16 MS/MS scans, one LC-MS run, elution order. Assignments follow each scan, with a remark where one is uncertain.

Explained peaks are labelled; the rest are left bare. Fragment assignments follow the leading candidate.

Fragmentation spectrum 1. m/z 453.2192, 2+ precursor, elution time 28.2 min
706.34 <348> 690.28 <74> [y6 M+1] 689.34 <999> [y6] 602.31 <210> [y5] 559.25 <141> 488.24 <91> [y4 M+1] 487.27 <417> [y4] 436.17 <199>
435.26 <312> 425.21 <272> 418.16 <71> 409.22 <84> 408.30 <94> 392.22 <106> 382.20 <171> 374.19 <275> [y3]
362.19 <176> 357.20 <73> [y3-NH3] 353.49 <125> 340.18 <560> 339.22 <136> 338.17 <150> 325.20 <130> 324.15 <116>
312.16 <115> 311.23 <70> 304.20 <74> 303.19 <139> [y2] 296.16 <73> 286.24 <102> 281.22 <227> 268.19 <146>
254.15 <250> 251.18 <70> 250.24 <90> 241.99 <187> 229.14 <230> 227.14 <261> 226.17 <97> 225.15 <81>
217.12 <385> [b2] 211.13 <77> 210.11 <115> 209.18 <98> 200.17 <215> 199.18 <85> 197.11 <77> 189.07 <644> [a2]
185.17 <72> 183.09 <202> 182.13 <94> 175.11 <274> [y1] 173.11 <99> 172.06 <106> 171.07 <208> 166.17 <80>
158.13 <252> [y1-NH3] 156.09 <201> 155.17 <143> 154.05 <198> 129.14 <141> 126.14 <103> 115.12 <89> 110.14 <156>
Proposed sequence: SESDLAQR
Match probability: 0.99

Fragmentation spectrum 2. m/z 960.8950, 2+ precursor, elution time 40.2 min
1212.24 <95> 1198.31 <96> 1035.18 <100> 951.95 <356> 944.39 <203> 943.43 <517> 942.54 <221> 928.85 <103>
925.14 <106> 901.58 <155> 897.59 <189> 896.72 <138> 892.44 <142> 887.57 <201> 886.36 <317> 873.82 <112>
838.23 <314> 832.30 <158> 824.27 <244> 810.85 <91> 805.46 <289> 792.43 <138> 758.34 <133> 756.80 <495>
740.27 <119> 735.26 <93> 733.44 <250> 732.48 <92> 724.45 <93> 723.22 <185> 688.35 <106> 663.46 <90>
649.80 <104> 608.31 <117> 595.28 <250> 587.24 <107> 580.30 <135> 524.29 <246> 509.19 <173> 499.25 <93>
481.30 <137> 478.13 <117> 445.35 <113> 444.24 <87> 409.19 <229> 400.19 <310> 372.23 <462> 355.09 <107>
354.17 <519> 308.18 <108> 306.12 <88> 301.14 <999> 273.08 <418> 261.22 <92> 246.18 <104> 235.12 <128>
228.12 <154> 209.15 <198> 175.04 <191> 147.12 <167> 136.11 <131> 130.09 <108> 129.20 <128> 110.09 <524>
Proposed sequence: none found

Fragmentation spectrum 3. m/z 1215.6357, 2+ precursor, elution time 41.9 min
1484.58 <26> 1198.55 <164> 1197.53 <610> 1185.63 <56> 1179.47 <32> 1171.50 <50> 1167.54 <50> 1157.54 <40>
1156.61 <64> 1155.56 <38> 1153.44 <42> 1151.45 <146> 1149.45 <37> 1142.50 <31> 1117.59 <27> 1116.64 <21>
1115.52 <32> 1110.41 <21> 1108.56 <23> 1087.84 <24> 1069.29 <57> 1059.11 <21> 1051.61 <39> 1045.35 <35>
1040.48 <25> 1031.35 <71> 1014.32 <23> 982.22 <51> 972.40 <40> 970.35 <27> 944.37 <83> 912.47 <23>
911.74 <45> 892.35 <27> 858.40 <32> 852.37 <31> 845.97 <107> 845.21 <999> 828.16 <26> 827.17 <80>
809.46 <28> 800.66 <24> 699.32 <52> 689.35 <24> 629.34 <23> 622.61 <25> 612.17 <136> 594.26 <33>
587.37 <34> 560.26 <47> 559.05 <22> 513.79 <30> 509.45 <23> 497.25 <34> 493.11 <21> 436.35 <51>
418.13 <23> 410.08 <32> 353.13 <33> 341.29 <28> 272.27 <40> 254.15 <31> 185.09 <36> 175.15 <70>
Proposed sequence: not identified

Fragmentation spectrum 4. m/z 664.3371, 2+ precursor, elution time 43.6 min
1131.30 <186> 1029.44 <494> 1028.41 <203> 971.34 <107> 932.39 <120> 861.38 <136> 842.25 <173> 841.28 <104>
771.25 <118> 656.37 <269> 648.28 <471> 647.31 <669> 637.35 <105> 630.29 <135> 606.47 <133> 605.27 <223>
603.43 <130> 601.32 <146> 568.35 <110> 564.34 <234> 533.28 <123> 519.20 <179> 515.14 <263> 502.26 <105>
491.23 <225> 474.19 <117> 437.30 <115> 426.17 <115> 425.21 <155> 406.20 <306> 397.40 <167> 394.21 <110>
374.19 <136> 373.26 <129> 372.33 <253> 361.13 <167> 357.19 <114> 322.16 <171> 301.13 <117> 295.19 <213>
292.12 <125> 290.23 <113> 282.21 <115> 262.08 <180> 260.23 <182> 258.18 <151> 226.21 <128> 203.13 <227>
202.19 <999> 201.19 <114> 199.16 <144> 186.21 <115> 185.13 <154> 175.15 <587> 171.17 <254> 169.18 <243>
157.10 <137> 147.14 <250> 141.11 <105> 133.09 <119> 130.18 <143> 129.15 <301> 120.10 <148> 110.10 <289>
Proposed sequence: no confident match

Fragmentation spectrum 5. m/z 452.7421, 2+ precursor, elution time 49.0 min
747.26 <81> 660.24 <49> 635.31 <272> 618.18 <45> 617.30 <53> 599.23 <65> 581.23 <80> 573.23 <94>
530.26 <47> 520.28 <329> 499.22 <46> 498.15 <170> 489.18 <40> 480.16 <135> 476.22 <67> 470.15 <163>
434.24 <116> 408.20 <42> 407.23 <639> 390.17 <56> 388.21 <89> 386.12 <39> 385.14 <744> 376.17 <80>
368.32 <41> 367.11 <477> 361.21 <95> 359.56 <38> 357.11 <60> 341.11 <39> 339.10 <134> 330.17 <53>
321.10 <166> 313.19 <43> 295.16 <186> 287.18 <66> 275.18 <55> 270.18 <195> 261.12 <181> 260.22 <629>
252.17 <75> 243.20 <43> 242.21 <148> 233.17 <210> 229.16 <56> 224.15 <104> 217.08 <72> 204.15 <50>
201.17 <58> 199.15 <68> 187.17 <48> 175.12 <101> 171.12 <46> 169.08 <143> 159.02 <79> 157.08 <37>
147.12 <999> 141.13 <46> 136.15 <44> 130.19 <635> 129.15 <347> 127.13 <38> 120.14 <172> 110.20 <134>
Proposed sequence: unidentified

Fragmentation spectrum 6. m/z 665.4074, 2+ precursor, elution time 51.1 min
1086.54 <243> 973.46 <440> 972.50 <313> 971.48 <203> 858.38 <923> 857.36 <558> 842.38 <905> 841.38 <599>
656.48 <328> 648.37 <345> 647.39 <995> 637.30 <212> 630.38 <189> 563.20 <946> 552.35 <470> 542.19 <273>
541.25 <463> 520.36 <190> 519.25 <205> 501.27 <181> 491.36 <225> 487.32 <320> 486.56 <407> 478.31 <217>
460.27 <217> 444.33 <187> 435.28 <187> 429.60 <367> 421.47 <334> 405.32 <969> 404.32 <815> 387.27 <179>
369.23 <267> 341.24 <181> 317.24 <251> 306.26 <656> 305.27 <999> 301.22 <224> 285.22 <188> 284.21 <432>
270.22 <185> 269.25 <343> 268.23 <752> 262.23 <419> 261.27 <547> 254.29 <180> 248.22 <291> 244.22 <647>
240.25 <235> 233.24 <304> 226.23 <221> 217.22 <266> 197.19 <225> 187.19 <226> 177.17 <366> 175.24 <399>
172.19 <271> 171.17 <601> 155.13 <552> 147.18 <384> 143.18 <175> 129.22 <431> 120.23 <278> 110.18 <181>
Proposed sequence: unknown

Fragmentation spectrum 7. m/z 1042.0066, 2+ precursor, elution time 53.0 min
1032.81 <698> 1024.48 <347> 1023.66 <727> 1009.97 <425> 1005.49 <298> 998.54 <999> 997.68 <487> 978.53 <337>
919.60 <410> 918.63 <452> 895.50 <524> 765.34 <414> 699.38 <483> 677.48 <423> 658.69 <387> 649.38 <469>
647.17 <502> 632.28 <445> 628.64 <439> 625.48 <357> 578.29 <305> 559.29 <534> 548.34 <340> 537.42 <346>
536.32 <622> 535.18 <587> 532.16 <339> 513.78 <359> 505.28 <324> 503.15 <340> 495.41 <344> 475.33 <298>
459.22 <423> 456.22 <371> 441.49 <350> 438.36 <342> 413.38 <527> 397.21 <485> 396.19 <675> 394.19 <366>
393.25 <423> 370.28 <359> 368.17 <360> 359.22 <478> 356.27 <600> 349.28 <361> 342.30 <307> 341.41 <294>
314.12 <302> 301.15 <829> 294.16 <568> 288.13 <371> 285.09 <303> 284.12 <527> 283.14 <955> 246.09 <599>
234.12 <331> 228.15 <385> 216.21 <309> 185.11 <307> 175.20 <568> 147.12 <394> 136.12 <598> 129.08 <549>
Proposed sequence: no reliable match

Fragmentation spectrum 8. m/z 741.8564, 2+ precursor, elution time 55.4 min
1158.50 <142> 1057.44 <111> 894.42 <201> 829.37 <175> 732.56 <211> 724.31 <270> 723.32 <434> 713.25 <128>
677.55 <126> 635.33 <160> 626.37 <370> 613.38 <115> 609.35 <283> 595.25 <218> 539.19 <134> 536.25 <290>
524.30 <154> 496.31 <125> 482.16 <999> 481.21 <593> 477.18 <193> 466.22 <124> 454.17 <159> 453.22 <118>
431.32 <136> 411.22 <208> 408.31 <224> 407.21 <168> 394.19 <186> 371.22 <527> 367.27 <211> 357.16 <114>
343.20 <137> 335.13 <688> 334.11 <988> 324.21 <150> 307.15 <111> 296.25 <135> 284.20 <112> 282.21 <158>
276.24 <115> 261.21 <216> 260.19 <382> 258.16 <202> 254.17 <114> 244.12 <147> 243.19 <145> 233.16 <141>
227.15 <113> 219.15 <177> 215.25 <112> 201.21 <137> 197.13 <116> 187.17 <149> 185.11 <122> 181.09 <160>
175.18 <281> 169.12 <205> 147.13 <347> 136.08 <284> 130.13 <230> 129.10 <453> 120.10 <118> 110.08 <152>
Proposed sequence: none found

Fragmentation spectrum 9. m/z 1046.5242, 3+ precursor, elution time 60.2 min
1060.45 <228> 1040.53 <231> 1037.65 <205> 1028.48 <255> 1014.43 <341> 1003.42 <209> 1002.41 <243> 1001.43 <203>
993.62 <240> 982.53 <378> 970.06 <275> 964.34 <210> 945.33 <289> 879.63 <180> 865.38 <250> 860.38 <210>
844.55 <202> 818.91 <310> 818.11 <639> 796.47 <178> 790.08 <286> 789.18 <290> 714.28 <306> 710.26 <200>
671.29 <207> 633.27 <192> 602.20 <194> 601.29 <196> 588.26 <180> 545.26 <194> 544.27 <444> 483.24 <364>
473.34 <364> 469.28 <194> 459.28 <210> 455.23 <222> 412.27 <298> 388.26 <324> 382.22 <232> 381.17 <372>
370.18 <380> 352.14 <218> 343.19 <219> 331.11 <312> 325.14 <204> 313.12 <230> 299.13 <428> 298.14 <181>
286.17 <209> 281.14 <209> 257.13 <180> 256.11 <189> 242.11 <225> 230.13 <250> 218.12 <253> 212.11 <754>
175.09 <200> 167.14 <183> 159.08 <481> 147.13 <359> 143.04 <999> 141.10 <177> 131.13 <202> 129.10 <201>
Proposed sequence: none found

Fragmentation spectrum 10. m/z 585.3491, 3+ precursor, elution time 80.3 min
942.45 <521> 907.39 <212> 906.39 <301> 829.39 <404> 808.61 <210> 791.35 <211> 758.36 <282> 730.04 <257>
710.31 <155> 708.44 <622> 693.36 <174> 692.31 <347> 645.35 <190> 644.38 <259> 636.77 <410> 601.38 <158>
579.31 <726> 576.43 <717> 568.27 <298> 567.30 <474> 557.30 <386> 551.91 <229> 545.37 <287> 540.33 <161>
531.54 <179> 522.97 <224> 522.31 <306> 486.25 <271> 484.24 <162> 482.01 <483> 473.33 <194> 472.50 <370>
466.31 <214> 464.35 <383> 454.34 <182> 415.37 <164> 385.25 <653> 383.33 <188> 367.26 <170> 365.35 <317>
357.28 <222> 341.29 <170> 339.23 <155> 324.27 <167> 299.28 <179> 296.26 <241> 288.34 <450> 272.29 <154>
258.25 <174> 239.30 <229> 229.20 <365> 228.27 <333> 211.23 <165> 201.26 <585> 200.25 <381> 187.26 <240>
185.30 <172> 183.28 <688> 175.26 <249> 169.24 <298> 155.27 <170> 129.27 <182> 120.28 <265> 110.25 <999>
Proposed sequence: no confident match

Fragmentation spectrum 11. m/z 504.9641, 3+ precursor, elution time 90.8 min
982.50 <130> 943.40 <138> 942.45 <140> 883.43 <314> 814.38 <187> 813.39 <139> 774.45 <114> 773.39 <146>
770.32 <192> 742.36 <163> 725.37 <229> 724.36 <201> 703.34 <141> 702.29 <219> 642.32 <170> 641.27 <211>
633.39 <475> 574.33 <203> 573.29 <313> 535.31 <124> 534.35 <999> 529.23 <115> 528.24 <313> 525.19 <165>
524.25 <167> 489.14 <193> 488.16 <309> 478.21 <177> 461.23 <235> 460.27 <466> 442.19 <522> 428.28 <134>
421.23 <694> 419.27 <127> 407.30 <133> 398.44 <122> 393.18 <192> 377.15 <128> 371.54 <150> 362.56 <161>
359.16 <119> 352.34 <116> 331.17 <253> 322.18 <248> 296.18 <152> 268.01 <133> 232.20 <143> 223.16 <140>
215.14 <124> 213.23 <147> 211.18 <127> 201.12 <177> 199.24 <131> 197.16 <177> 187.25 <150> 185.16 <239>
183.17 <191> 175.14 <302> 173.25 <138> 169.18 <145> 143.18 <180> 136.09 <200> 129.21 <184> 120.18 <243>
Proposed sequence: none found

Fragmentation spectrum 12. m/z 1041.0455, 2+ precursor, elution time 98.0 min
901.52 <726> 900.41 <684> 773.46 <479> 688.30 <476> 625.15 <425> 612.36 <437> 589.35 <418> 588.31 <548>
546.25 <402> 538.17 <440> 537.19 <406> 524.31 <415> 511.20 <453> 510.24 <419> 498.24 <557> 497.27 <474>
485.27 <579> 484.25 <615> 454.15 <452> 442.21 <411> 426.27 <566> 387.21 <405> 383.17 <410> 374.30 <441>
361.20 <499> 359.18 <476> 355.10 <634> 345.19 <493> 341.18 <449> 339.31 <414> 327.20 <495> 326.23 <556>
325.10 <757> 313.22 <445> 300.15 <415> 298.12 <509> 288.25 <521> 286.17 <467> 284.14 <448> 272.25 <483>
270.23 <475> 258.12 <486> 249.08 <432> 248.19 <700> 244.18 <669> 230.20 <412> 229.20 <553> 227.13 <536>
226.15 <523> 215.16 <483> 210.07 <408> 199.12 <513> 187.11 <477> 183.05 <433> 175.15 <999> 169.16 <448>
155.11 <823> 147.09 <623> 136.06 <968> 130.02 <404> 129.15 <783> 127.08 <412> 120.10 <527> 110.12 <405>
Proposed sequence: no peptide assigned

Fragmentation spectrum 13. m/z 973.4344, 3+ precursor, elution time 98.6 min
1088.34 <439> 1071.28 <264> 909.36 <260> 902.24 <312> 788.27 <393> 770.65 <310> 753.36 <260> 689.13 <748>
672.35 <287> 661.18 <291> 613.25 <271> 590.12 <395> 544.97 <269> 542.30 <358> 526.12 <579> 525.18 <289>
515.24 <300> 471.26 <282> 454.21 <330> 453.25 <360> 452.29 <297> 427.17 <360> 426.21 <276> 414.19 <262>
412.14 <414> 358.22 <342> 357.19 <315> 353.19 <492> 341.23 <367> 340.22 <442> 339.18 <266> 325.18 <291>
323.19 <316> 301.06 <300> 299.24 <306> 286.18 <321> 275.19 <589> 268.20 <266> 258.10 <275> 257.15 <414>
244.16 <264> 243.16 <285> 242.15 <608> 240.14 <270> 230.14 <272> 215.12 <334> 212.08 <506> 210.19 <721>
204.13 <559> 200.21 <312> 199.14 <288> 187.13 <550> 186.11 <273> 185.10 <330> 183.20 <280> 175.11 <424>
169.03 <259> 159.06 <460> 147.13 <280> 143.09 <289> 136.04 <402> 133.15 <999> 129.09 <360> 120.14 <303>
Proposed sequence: no peptide assigned

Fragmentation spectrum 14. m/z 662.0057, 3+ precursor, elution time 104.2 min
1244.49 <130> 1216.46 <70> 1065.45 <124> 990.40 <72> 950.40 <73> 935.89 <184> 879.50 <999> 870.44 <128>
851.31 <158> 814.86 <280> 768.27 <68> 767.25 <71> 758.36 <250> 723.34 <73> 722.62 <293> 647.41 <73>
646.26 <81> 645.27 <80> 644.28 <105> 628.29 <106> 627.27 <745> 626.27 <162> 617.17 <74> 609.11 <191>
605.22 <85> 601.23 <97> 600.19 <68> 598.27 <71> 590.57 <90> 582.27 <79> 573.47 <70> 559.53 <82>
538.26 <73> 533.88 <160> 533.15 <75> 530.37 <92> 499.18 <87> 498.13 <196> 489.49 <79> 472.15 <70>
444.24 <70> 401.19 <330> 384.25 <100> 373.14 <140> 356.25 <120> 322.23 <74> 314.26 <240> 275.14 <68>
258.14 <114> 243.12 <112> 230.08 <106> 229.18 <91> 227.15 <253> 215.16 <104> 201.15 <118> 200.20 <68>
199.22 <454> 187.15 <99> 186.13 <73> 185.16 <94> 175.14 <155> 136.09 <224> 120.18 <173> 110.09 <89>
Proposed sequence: not identified

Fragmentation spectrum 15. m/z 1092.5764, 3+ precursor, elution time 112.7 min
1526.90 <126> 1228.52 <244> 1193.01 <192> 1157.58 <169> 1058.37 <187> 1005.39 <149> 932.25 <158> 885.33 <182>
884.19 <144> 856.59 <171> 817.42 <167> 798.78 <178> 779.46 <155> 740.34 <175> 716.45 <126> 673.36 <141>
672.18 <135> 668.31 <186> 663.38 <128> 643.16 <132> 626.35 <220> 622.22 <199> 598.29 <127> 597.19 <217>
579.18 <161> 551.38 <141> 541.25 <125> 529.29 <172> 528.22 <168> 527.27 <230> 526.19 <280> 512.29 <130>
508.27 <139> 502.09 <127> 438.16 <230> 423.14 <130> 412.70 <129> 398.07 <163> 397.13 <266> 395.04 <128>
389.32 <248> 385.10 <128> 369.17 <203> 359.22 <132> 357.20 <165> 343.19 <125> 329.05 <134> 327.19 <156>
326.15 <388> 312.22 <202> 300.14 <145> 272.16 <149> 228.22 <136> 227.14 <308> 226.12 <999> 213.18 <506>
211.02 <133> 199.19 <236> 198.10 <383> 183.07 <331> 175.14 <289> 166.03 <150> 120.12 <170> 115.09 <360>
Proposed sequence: no confident match

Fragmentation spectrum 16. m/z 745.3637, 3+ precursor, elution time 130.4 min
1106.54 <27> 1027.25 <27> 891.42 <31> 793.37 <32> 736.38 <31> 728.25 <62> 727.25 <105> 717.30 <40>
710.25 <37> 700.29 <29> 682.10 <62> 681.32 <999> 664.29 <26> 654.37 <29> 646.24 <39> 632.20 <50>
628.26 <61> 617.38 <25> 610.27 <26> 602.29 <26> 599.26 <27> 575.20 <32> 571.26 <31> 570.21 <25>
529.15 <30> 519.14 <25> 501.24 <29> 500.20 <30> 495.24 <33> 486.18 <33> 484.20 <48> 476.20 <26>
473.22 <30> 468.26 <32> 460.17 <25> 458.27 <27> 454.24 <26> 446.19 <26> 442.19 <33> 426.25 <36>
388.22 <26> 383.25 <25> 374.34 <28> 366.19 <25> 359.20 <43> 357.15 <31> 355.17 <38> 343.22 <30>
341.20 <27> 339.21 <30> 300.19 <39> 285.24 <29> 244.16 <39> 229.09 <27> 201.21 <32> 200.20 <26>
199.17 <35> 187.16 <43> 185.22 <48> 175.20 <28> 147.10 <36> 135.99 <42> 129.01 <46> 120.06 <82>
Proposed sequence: unknown

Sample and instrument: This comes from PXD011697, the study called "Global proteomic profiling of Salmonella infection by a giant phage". The sample was sourced from Salmonella phage SPN3US. Experimental condition: material: cells; medium: M9CA medium with glucose. The sample was digested using trypsin. MS instrument: Orbitrap Fusion Lumos. Expect fragment mass errors of up to 0.5 m/z.